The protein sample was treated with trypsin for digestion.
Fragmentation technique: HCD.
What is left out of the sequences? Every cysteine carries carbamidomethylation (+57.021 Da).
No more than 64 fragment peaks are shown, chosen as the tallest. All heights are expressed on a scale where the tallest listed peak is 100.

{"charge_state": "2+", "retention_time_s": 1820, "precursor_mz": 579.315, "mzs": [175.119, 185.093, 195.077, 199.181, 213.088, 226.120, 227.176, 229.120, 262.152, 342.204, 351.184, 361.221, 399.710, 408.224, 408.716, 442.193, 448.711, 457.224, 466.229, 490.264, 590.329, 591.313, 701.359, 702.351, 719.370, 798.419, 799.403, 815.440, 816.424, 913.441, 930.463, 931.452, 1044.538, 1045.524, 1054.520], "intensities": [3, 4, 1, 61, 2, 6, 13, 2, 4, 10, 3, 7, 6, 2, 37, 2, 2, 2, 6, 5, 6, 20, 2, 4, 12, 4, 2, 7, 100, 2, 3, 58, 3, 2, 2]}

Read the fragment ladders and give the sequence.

A neutral mass of 1156.615 Da follows from the precursor at m/z 579.315 with charge 2+.

y fragments, read from the C-terminus, starting with one water and one proton (19.018):
y1 175.119: +156.101 = R
y2 262.152: +87.033 = S
y3 361.221: +99.069 = V
y4 490.264: +129.043 = perhaps E
y5 591.313: +101.049 = T
y6 719.370: +128.057 = Q
y7 816.424: +97.054 = P
y8 931.452: +115.028 = D
y9 1044.538: +113.086 = L/I
Between the last y ion and the whole peptide (MH+): 113.08 = L/I

b ions: N-terminus first, starting mass one proton (1.007):
b2 227.176: +226.169 = perhaps L/I + L/I
b3 342.204: +115.028 = D

So far the sequence reads LLDPQT<129.043>VSR, with masses in place of the unread parts. Read L as L or I.

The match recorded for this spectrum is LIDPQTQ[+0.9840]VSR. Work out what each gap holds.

Gap 129.043 -> Q[+0.9840] (129.043)
The whole peptide comes to 1156.609 Da, against 1156.615 measured.

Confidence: 99%
What each peak is: 816.424 (y7) | 199.181 (a2) | 931.452 (y8) | 408.716 (y7++) | 591.313 (y5) | 227.176 (b2) | 719.370 (y6) | 342.204 (b3) | 361.221 (y3) | 226.120 (int PQ) | 399.710 (y7-H2O++) | 466.229 (y8++) | 490.264 (y4) | 262.152 (y2) | 798.419 (y7-H2O) | 702.351 (y6-NH3) | 185.093 (int DP-CO) | 1044.538 (y9) | 351.184 (y6-H2O++) | 175.119 (y1) | 457.224 (y8-H2O++) | 913.441 (y8-H2O) | 213.088 (int DP) | 701.359 (y6-H2O) | 799.403 (y7-NH3) | 442.193 (int DPQT) | 229.120 (int ID)